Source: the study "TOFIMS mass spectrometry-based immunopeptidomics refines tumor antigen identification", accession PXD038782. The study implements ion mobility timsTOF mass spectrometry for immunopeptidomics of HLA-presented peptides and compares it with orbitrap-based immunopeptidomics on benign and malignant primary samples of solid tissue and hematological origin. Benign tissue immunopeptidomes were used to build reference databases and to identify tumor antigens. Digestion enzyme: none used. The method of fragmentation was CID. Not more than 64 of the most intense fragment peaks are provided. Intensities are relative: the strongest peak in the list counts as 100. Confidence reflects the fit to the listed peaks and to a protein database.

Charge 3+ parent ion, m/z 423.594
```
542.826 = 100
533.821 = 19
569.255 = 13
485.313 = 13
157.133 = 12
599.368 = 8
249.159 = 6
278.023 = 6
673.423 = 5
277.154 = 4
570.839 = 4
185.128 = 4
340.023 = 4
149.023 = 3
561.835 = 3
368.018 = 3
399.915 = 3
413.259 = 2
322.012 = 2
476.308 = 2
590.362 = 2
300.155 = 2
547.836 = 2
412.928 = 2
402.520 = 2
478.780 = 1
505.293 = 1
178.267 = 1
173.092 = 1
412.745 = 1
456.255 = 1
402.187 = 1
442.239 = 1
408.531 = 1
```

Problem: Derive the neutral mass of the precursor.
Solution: M = (m/z − 1.00728) × 3 = 1267.760 Da.

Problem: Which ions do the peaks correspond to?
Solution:
ion	m/z
a2	157.133
b2	185.128
b3	300.155
y10^3	399.915
b4	456.255
y8-H2O^2	476.308
y8^2	485.313
b9^2	505.293
y9-H2O^2	533.821
y9^2	542.826
b10^2	561.835
y10-H2O^2	590.362
y10^2	599.368

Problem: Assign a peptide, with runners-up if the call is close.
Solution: AIDRPSQKLLK
Assignment confidence: high, 98%
Other candidates: none